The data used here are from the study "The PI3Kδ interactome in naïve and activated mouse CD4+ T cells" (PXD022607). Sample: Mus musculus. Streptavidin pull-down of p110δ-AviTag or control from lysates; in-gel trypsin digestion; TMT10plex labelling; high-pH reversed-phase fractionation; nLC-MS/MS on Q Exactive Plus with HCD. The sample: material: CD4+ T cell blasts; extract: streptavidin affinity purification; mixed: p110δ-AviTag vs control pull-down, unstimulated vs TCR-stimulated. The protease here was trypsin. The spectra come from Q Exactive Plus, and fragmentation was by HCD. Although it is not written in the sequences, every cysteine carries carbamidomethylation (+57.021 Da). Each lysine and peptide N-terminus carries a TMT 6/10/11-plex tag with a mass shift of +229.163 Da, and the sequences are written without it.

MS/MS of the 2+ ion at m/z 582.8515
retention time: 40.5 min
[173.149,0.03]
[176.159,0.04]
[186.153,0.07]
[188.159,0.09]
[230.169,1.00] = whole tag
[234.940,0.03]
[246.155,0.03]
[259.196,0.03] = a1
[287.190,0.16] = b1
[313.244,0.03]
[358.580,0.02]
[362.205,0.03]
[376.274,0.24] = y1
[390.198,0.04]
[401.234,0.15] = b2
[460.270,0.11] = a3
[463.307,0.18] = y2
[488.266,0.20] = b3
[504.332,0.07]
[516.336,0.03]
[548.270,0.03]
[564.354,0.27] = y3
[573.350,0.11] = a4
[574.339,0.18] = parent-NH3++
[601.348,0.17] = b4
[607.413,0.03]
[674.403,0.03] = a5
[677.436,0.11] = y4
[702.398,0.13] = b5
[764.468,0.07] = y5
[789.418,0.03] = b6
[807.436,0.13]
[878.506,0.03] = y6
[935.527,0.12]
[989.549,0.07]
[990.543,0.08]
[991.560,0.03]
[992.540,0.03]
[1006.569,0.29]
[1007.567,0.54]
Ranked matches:
1. GNSLTSK (prob. 0.99)
Mods: only the fixed ones; Calculated monoisotopic mass: 1163.6916 Da; Mass error: -2.7 ppm; Share of listed intensity explained: 63%; Bonds covered: 6 of 6; Taxon: Mus musculus; Neutral mass: 1163.688 Da; Order taken from the database: none